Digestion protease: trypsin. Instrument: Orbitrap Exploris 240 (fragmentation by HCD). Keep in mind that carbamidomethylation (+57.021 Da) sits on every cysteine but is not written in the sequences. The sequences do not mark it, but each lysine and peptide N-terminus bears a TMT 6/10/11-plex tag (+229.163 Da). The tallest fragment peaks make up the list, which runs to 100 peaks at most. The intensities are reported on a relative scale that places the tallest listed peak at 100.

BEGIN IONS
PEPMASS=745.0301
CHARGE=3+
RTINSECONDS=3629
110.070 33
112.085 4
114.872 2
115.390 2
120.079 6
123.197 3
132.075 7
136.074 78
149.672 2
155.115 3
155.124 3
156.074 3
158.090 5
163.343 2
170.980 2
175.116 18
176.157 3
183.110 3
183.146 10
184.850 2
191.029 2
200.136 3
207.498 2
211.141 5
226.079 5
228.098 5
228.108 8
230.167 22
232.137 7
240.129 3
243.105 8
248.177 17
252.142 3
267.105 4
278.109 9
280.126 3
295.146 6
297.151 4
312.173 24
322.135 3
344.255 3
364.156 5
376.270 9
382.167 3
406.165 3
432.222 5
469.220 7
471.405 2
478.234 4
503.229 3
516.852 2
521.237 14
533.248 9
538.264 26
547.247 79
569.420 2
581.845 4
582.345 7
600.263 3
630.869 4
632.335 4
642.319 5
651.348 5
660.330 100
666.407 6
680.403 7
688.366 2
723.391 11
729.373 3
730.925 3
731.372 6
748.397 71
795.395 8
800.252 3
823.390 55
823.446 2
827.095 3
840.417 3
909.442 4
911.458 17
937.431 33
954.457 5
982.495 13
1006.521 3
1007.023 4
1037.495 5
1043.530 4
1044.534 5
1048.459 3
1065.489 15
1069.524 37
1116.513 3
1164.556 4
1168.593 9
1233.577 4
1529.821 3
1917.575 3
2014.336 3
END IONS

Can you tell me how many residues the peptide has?
It has 17 residues.

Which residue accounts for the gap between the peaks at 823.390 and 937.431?
Difference 114.041, in line with asparagine (N) (residue mass 114.043).

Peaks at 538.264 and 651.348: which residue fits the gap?
Gap 113.084: leucine or isoleucine (L/I), residue mass 113.084.

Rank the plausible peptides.
SDDIYNQVSAYPLPEHR (99%)

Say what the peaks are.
[(110.070, "imm(H)"), (112.085, "imm(R-NH3)"), (136.074, "imm(Y)"), (158.090, "y1-NH3"), (175.116, "y1"), (183.146, "int(PL-CO)"), (211.141, "int(PL)"), (230.167, "intact tag"), (243.105, "int(NQ)"), (267.105, "int(EH)"), (278.109, "int(YN)"), (295.146, "y2-NH3"), (312.173, "y2"), (322.135, "int(SAY)"), (364.156, "int(PEH)"), (406.165, "int(YNQ)"), (432.222, "b2"), (521.237, "y4-NH3"), (538.264, "y4"), (547.247, "b3"), (632.335, "a4"), (642.319, "b4-H2O"), (651.348, "y5"), (660.330, "b4"), (731.372, "y6-NH3"), (748.397, "y6"), (795.395, "a5"), (823.390, "b5"), (909.442, "a6"), (911.458, "y7"), (937.431, "b6"), (982.495, "y8"), (1037.495, "a7"), (1048.459, "b7-NH3"), (1065.489, "b7"), (1069.524, "y9"), (1164.556, "b8"), (1168.593, "y10"), (1233.577, "b9-H2O")]

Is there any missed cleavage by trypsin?
No.

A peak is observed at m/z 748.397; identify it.
The peak at m/z 748.397 comes from y6, that is, the last 6 residues (PLPEHR), charge 1+.

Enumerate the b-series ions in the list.
b2, b3, b4, b5, b6, b7 and b8.

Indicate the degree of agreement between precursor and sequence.
The error is -14.7 ppm, given a calculated m/z of 745.0411.